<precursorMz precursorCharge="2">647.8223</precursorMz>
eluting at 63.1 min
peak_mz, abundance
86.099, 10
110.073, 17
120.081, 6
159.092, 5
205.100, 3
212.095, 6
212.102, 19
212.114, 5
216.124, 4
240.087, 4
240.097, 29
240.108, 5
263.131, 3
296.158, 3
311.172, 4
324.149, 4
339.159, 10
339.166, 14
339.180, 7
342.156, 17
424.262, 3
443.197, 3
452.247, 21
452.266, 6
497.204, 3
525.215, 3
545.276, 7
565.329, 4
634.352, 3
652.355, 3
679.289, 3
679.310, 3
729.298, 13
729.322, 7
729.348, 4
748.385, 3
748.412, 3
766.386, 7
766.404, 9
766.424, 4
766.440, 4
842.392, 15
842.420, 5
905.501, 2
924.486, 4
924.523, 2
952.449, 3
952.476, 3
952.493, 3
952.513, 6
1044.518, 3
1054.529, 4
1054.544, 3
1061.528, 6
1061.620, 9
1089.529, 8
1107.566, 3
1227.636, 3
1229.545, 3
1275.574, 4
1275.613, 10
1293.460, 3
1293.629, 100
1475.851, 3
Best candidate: [-17.0265]-QEVIISNWHW
Estimated confidence: strong
Calculated mass: 1293.6142 Da
Explained intensity: 16%
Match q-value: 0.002
Species: Homo sapiens
Measured neutral mass: 1293.630 Da
Residues the ladder does not order: Q1-E2, V3-I4, S6-W8
Fragment assignments: L/I immonium at 86.10 | H immonium at 110.07 | W immonium at 159.09 | y1 at 205.10 | y2-18 at 324.15 | y2 at 342.16 | y5 at 729.32 | y6 at 842.39 | y8 at 1054.54

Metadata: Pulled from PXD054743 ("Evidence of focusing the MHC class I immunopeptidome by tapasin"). The sample originates from Homo sapiens. The sample: strain: LCL 721.220; material: B-lymphoblast cell line; genotype: HLA-B*44:05 W147A mutant with tapasin; extract: MHC class I immunoaffinity purified peptides, acid eluted; fraction: 3. These peptides were analyzed without prior protease digestion. Instrument used: TripleTOF 5600.